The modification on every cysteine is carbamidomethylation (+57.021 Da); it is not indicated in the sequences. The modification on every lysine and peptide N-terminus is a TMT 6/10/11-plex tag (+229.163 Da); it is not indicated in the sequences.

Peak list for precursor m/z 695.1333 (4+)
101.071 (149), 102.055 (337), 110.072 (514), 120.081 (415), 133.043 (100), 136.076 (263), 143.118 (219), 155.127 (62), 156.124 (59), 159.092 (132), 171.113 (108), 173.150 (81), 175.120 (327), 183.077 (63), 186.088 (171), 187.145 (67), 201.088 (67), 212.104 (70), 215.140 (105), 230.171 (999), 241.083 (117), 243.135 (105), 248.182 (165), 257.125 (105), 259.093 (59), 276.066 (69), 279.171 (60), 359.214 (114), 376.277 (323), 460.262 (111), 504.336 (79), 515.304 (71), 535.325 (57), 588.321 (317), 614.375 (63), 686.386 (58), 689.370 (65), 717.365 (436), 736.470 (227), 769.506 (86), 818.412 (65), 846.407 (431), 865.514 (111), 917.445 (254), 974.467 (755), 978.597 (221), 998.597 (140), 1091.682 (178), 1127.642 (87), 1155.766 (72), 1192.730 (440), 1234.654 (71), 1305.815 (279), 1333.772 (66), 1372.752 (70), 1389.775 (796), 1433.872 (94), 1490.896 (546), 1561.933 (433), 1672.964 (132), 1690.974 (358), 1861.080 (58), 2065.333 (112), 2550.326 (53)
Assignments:
* 175.12 = y1
* 736.47 = y4
* 865.51 = y5
* 978.60 = y6
* 1091.68 = y7
* 1192.73 = y8
* 1305.82 = y9
* 1433.87 = y10
* 1490.90 = y11
* 1561.93 = y12
* 1690.97 = y13
* 1861.08 = y15
* 359.21 = b1
* 460.26 = b2
* 588.32 = b3
* 717.37 = b4
* 846.41 = b5
* 917.45 = b6
* 974.47 = b7
* 1672.96 = y13-H2O
* 689.37 = a4
* 818.41 = a5
* 143.12 = int GI-CO
* 171.11 = int GI
* 183.08 = int EA-H2O
* 186.09 = int GQ
* 187.15 = int LT-CO
* 201.09 = int EA
* 215.14 = int LT
* 241.08 = int EE-H2O
* 243.14 = int IE
* 257.13 = int AGQ
* 259.09 = int EE
* 101.07 = imm Q
* 102.06 = imm E
* 120.08 = imm F
* 230.17 = whole tag
Interpretation: ETQEEAGIEAGQLTIIEGFKR, confident, 99%
Calculated monoisotopic mass: 2776.5013 Da
Error: +1.0 ppm
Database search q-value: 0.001
Protein match: Bis(5'-nucleosyl)-tetraphosphatase [asymmetrical] (NUDT2, P50583)
Protein positions: 58-78
Neutral mass: 2776.504 Da
Residues the ladder does not order: G18-K20

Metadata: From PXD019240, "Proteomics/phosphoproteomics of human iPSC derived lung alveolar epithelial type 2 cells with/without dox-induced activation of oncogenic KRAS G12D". Sampled organism(s): Homo sapiens. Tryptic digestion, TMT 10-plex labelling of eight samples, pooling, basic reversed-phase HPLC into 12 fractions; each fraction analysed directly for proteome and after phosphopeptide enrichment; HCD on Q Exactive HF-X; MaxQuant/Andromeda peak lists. Protein cleavage by trypsin. The data come from Q Exactive HF-X. Where isotope peaks gave a fragment's charge, it was converted to its singly charged m/z.